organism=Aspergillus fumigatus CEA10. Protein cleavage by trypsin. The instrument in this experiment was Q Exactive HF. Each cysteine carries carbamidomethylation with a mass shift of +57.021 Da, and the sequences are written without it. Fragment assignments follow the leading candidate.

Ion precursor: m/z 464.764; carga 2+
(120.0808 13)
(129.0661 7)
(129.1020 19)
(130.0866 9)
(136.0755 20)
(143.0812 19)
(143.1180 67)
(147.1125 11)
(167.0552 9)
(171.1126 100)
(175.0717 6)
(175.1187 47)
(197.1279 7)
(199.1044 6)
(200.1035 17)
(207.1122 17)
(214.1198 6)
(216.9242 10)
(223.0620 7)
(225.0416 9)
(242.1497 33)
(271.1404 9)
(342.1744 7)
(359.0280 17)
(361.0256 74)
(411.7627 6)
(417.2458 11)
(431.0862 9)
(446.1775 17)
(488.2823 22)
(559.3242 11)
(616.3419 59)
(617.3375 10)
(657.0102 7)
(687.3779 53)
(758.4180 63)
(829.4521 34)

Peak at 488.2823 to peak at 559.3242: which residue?
That is a gap of 71.0419, so it matches alanine (A) (residue mass 71.0371).

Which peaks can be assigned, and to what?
[(175.12, "y1 +R"), (417.25, "y3 +LE"), (488.28, "y4 +A"), (559.32, "y5 +A"), (616.34, "y6 +G"), (687.38, "y7 +A"), (758.42, "y8 +A"), (829.45, "y9 +A"), (171.11, "b2 +VA"), (242.15, "b3 +A"), (143.12, "a2"), (129.07, "internal AG"), (143.08, "internal AA"), (200.10, "internal AAG"), (214.12, "internal AAA"), (271.14, "internal AAAG")]

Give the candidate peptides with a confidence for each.
VAAAGAALER, 99%